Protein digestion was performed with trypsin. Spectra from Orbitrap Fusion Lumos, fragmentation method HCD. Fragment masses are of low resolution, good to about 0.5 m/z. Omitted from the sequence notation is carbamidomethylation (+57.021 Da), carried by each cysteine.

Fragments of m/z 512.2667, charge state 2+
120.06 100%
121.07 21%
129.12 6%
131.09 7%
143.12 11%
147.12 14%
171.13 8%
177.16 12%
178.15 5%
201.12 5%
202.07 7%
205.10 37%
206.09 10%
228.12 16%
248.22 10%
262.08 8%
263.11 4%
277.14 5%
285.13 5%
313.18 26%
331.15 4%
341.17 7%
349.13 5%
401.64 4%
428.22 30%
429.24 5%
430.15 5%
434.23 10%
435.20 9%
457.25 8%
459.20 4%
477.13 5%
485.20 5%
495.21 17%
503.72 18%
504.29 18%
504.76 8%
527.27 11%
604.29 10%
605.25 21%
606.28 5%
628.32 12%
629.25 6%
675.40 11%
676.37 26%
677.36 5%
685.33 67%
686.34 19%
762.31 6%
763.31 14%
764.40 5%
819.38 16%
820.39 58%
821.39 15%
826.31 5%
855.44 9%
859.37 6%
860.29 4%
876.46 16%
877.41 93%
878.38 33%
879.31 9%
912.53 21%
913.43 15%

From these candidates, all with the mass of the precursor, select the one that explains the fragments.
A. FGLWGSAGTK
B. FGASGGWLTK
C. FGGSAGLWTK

The answer is C, FGGSAGLWTK.

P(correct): 99%
Interpreted peaks: y1-H2O (129.12), y1 (147.12), a2 (177.16), b2 (205.10), y2 (248.22), b3 (262.08), b4-H2O (331.15), b4 (349.13), y3 (434.23), b6-H2O (459.20), b6 (477.13), y5 (604.29), y6 (675.40), y8 (819.38), y9 (876.46), b9 (877.41), b9 iso1 (878.38)